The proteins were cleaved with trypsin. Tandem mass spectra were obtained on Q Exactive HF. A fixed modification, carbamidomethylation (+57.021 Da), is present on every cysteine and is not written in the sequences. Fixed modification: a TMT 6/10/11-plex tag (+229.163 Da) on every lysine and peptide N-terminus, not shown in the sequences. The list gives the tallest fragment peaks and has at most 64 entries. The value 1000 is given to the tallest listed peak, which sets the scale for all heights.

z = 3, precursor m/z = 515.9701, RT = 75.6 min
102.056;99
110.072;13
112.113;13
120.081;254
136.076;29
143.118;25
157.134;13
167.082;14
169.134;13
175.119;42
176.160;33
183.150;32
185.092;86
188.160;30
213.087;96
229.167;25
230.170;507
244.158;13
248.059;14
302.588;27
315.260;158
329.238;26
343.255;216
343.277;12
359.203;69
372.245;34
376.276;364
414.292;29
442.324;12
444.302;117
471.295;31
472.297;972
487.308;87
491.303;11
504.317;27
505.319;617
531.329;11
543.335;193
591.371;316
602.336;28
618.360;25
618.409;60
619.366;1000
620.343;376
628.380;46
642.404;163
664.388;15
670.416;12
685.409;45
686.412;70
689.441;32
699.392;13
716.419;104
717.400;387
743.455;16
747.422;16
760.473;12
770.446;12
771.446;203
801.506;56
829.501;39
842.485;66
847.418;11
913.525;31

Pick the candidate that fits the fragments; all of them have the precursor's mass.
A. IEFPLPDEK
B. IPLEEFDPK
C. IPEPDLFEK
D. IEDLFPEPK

The answer is A.

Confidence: 99%
Assigned peaks: 102.06 is E immonium, 120.08 is F immonium, 185.09 is PD-CO internal, 213.09 is PD internal, 230.17 is intact tag, 244.16 is y2-H2O²⁺, 315.26 is a1, 343.26 is b1, 359.20 is y4²⁺, 376.28 is y1, 444.30 is a2, 472.30 is b2, 487.31 is y2-H2O, 505.32 is y2, 591.37 is a3, 602.34 is y3-H2O, 619.37 is b3, 620.34 is y3, 699.39 is y4-H2O, 716.42 is b4, 717.40 is y4, 801.51 is a5, 829.50 is b5